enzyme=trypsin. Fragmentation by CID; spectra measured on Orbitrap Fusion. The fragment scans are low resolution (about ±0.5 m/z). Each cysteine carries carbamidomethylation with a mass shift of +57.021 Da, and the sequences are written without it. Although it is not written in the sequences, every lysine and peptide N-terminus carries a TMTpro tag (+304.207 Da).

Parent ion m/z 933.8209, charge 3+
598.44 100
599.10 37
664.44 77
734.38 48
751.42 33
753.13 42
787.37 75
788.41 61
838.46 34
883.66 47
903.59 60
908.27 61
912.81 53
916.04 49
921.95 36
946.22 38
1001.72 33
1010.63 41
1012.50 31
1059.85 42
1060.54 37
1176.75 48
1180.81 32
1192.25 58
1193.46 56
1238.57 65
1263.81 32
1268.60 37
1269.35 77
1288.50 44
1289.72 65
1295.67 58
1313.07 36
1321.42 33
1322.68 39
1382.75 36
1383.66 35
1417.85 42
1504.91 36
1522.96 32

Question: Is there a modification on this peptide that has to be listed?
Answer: Nope.

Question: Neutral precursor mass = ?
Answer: Neutral mass = 3 × (m/z − 1.00728) = 2798.441 Da.

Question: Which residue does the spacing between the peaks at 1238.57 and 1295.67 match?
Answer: Gap 57.10: glycine (G), residue mass 57.02.

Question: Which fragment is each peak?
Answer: 664.44 -> y6, 751.42 -> y7 +S, 838.46 -> y8 +S, 1012.50 -> y10 +SS, 1238.57 -> y12 +PE, 1295.67 -> y13 +G, 1382.75 -> y14 +S, 903.59 -> b6, 1176.75 -> b9 +SGE, 1289.72 -> b10 +L, 1417.85 -> b11 +Q, 1504.91 -> b12 +S, 753.13 -> b12^2, 1263.81 -> b23^2, 1313.07 -> b24^2 +V, 1383.66 -> y14 iso1

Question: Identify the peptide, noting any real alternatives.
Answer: SLLGLDSGELQSGPESSSSPGVHVR
Match confidence: 0.99

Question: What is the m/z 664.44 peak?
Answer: m/z 664.44 corresponds to y6, i.e. the last 6 residues (PGVHVR), charge 1+.

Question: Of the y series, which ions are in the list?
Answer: y6, y7, y8, y10, y12, y13 and y14.

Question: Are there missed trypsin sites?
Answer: The peptide contains none.